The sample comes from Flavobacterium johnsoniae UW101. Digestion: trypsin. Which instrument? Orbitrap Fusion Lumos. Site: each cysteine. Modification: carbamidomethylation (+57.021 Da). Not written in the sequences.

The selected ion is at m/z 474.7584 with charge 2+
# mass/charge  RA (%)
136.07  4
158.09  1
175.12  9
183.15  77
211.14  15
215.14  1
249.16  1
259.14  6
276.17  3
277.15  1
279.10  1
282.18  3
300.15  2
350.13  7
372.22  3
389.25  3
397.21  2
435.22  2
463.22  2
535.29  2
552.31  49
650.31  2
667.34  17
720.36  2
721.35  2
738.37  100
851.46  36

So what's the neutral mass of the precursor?
947.502 Da, i.e. (m/z − 1.00728) × 2.

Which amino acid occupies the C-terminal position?
Arginine (R).

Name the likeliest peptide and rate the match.
PIADYLTR
P(correct): 99%

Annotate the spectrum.
mz,ion
175.12,y1
276.17,y2
389.25,y3
552.31,y4
667.34,y5
738.37,y6
851.46,y7
211.14,b2
282.18,b3
397.21,b4
158.09,y1-NH3
259.14,y2-NH3
372.22,y3-NH3
535.29,y4-NH3
650.31,y5-NH3
720.36,y6-H2O
721.35,y6-NH3
183.15,a2
215.14,LT internal
249.16,YL-CO internal
277.15,YL internal
279.10,DY internal
300.15,IAD internal
350.13,ADY internal
463.22,IADY internal
136.07,imm(Y)

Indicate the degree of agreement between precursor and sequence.
Error in ppm: -5.7 (calculated m/z 474.7611).

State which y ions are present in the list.
y1, y2, y3, y4, y5, y6 and y7.

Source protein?
Small ribosomal subunit protein uS8 (rpsH, A5FN07), residues 5 to 12.